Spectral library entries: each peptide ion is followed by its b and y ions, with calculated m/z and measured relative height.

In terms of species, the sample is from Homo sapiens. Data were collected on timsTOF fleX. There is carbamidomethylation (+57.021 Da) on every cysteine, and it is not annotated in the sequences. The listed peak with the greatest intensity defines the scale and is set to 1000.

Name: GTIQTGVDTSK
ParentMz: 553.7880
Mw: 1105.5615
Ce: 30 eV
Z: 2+
moz: [835.416,873.431,948.500,960.463,1049.547]
i: [337,422,1000,120,145]
annotation: ["y_8","b_9","y_9","b_10","y_10"]

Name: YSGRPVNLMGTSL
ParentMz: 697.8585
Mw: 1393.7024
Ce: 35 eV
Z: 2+
moz: [774.389,834.439,887.473,931.492,1018.514,1075.535,1144.614,1176.583]
i: [192,521,658,616,1000,151,301,945]
annotation: ["b_7","y_8","b_8","y_9","b_9","b_10","y_11","b_11"]

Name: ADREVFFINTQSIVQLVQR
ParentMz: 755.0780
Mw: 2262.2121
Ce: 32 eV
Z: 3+
moz: [643.365,855.541,865.420,874.952,931.494,942.573,978.504,981.028,1070.632,1092.547,1171.679]
i: [953,781,547,359,734,797,734,656,375,1000,828]
annotation: ["y_11++","y_7","b_7","b_15++","b_16++","y_8","b_8","b_17++","y_9","b_9","y_10"]

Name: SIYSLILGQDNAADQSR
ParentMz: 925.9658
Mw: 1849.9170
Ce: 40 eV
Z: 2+
moz: [647.311,677.387,876.381,975.551,1004.439,1061.461,1174.545]
i: [494,354,1000,696,519,899,468]
annotation: ["y_6","b_6","y_8","b_9","y_9","y_10","y_11"]

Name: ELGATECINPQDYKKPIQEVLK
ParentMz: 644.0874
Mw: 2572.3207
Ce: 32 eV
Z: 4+
moz: [826.503,874.420,987.030,988.440,1102.075]
i: [115,287,1000,253,609]
annotation: ["y_7","b_15++","y_16++","b_9","y_18++"]